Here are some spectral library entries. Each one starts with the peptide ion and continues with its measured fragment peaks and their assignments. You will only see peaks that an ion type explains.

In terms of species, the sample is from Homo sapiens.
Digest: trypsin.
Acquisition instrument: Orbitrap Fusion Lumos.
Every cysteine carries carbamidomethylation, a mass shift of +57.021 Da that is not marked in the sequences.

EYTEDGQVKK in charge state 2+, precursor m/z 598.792
[
m/z 129.102, Int. 0.33 = y1-H2O
m/z 130.086, Int. 0.08 = y1-NH3
m/z 136.075, Int. 0.23 = Imm-Y
m/z 147.112, Int. 0.24 = y1
m/z 231.097, Int. 0.18 = internal TE
m/z 265.118, Int. 0.98 = a2
m/z 275.104, Int. 0.21 = b2-H2O
m/z 275.207, Int. 0.24 = y2
m/z 293.112, Int. 0.16 = b2
m/z 374.275, Int. 0.14 = y3
m/z 376.152, Int. 0.21 = b3-H2O
m/z 393.211, Int. 0.13 = y7-H2O++
m/z 452.741, Int. 0.24 = y8++
m/z 559.356, Int. 0.46 = y5
m/z 589.788, Int. 0.63 = p-H2O++
m/z 674.382, Int. 0.44 = y6
m/z 803.425, Int. 0.37 = y7
m/z 904.473, Int. 1.00 = y8
]
Estimated confidence: 0.99

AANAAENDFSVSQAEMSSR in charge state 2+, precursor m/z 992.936
[
m/z 175.120, Int. 0.23 = y1
m/z 257.123, Int. 0.44 = b3
m/z 311.133, Int. 0.23 = b4-NH3
m/z 328.163, Int. 0.27 = b4
m/z 480.217, Int. 0.26 = y4
m/z 808.357, Int. 0.24 = y7
m/z 895.396, Int. 1.00 = y8
m/z 1081.491, Int. 0.73 = y10
m/z 1228.566, Int. 0.64 = y11
m/z 1343.580, Int. 0.40 = y12
m/z 1457.618, Int. 0.30 = y13
m/z 1586.684, Int. 0.47 = y14
m/z 1657.709, Int. 0.30 = y15
]
Estimated confidence: 0.99

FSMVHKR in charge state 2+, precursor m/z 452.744
[
m/z 104.052, Int. 0.23 = Imm-M
m/z 110.071, Int. 0.25 = Imm-H
m/z 112.087, Int. 0.09 = Imm-R-NH3
m/z 120.080, Int. 1.00 = Imm-F
m/z 175.119, Int. 0.56 = y1
m/z 207.113, Int. 0.35 = a2
m/z 235.107, Int. 0.22 = b2
m/z 266.162, Int. 0.10 = internal HK
m/z 303.215, Int. 0.21 = y2
m/z 335.694, Int. 0.31 = y5++
m/z 348.137, Int. 0.19 = b3-H2O
m/z 379.209, Int. 0.58 = y6++
m/z 440.272, Int. 0.75 = y3
m/z 443.741, Int. 0.16 = p-H2O++
m/z 539.341, Int. 0.71 = y4
m/z 670.382, Int. 0.89 = y5
m/z 757.413, Int. 0.69 = y6
]
Estimated confidence: 0.99